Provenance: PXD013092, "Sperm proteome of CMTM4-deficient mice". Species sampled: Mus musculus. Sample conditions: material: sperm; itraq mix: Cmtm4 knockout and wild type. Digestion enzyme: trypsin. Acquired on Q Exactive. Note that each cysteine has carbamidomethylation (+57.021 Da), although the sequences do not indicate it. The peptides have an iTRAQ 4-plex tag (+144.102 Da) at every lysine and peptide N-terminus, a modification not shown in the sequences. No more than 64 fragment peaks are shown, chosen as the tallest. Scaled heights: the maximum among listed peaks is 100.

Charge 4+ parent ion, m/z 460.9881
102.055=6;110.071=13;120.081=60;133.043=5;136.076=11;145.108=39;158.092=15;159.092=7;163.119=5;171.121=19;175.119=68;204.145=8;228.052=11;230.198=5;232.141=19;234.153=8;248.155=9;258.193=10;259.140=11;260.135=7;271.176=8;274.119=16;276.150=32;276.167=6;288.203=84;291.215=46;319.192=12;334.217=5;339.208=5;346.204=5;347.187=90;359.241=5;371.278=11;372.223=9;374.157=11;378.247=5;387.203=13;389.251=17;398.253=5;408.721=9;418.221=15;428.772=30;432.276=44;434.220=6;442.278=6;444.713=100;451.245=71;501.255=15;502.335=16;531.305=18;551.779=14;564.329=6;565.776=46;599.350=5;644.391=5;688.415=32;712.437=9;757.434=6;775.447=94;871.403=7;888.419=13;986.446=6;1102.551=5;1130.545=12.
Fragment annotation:
mz,ion
291.215,y1
451.245,y2
564.329,y3
260.135,b1
387.203,b5++
888.419,b6
444.713,b6++
501.255,b7++
1130.545,b8
565.776,b8++
434.220,y2-NH3
232.141,a1
1102.551,a8
102.055,imm. E
120.081,imm. F
133.043,imm. C(cam)
145.108,tag ion
Top hit: DVEREDIEFICK (confident)
PTMs: only the fixed ones
Monoisotopic mass: 1839.9280 Da
Matched intensity: 36%
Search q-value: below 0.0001
Organism: Mus musculus
Observed mass: 1839.923 Da